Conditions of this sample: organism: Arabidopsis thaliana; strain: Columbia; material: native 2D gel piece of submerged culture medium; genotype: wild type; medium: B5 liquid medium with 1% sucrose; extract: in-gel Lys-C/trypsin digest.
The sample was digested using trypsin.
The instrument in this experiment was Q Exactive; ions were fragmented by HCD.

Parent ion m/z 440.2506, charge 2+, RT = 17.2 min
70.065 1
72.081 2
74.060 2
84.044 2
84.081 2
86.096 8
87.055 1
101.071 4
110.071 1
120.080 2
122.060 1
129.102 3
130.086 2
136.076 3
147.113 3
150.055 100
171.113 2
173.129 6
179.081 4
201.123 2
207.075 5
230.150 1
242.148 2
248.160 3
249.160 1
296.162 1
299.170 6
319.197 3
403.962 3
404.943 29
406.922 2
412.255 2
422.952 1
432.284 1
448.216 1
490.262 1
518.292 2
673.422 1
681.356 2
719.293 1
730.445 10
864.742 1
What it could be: {"YLNGIATK": "good, 90%"}
Bonds covered: 4 of 7; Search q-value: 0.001
Marked peaks: imm L/I at 86.096, y3 at 319.197, y1 at 147.113, y2 at 248.160, y1-H2O at 129.102, imm Y at 136.076, imm K-NH3 at 84.081, y1-NH3 at 130.086, imm T at 74.060, imm N at 87.055, y4 at 432.284, b4 at 448.216, a2 at 249.160, y2-H2O at 230.150